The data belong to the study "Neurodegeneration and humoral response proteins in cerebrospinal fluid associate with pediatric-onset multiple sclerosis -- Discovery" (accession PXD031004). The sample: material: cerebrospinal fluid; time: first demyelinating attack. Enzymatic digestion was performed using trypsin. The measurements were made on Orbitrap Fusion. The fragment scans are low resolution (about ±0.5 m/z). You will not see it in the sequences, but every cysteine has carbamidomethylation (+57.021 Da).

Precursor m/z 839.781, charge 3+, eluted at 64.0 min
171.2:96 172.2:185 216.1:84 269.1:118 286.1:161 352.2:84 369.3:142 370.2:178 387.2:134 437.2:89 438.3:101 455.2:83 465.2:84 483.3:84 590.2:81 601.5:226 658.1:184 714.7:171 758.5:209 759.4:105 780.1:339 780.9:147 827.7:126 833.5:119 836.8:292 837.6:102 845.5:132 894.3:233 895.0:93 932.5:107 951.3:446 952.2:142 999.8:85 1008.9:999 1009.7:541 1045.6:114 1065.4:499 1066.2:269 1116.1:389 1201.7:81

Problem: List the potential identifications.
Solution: RSVRFISNEQVPM[+15.9949]EVIDNVIR - high

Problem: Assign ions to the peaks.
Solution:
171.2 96 unassigned
172.2 185 b3++
216.1 84 a2+
269.1 118 unassigned
286.1 161 unassigned
352.2 84 unassigned
369.3 142 y3-H2O+
370.2 178 y3-NH3+
387.2 134 y3+
437.2 89 unassigned
438.3 101 unassigned
455.2 83 unassigned
465.2 84 unassigned
483.3 84 y4-H2O+
590.2 81 unassigned
601.5 226 y10++
658.1 184 unassigned
714.7 171 unassigned
758.5 209 unassigned
759.4 105 unassigned
780.1 339 unassigned
780.9 147 b13++
827.7 126 unassigned
833.5 119 unassigned
836.8 292 y14++ or b14-H2O++
837.6 102 unassigned
845.5 132 b14++
894.3 233 unassigned
895.0 93 unassigned
932.5 107 a8+
951.3 446 b16++
952.2 142 unassigned
999.8 85 unassigned
1008.9 999 b17++
1009.7 541 unassigned
1045.6 114 unassigned
1065.4 499 unassigned
1066.2 269 unassigned
1116.1 389 unassigned
1201.7 81 y10+

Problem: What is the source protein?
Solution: Iodotyrosine deiodinase 1 (IYD, Q6PHW0), residues 101 to 121.